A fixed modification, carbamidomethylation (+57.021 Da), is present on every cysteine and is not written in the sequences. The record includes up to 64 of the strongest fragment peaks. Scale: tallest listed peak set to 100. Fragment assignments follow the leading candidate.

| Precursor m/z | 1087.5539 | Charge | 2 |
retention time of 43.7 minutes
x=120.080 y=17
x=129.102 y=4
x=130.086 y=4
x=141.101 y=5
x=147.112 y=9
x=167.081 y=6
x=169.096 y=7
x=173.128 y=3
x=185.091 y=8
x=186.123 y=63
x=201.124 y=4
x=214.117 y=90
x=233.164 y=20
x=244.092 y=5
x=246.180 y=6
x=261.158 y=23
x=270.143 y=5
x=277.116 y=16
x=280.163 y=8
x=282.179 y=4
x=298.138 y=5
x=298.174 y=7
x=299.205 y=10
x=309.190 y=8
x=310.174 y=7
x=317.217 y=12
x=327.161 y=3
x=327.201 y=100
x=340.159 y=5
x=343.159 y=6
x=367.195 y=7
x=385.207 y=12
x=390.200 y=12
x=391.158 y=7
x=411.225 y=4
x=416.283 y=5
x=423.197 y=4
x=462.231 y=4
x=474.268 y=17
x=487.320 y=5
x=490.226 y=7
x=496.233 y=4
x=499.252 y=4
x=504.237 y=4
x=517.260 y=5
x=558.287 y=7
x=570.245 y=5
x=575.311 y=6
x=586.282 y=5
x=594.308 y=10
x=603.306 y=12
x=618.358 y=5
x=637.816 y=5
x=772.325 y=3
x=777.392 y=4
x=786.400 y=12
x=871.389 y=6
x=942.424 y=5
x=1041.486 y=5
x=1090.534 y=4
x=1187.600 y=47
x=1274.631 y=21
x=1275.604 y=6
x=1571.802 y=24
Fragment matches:
ion	m/z
y1	147.112
y2	246.180
y3	317.217
y4	416.283
y5	487.320
y6	618.358
y11++	517.260
y12	1090.534
y13	1187.600
y13++	594.308
y14	1274.631
y14++	637.816
y17	1571.802
y17++	786.400
b2	214.117
b3	327.201
b4	474.268
b5	603.306
y1-H2O	129.102
y1-NH3	130.086
y17-H2O++	777.392
b3-H2O	309.190
b3-NH3	310.174
b5-NH3	586.282
a2	186.123
a3	299.205
a5	575.311
internal-PS-H2O	167.081
internal-SL-CO	173.128
internal-PS	185.091
internal-SL	201.124
internal-LF-CO	233.164
internal-LF	261.158
internal-FE	277.116
internal-PSL-H2O	280.163
internal-PSL	298.174
internal-PGGGA	340.159
internal-PSLS	385.207
internal-LFE	390.200
F immonium	120.080
Top hit: NVLFEPSLSPGGGATEMAVAVK (0.99)
PTMs: none
Formula: C96H156N24O31S
Theoretical neutral mass: 2173.1089 Da
Precursor mass error: -7.2 ppm

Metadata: The sample derives from Saccharomycopsis capsularis. The protein sample was treated with trypsin for digestion. Fragmentation: HCD; instrument: Q Exactive.